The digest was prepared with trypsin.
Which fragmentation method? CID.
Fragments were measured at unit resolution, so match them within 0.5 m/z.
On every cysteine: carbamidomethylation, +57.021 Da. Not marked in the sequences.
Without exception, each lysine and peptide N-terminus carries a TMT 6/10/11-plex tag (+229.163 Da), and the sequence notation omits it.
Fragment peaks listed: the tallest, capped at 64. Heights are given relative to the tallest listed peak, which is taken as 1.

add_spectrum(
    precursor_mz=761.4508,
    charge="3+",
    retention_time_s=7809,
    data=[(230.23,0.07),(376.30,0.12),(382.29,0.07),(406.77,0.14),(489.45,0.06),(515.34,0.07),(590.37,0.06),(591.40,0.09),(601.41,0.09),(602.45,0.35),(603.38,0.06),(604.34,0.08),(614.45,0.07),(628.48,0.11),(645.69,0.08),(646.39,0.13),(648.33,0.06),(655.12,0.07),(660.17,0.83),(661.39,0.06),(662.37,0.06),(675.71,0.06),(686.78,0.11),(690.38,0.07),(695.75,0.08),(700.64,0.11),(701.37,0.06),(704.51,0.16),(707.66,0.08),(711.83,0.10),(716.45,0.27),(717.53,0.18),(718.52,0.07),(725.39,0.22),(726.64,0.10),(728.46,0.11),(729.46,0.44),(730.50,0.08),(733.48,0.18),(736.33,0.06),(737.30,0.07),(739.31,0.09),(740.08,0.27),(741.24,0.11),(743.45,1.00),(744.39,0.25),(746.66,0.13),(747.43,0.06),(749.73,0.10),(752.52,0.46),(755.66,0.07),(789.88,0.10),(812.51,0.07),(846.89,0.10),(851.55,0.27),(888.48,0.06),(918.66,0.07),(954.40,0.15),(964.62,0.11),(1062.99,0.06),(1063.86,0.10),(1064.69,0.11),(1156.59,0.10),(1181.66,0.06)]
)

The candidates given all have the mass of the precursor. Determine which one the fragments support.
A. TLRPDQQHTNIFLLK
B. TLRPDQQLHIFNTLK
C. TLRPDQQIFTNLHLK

Option: B; peptide: TLRPDQQLHIFNTLK. b and y ions matched in the spectrum: 9 for A, 16 for B and 9 for C.

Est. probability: 0.99
Ion assignments:
y1+: 376.30
b5++: 406.77
y2+: 489.45
y3+: 590.37
b8++: 591.40
b9++: 660.17
y4+: 704.51
b10++: 716.45
p-H2O+++: 755.66
b11++: 789.88
b5+: 812.51
b12++: 846.89
y5+: 851.55
b13-H2O++: 888.48
b14++: 954.40
y6+: 964.62
b8+: 1181.66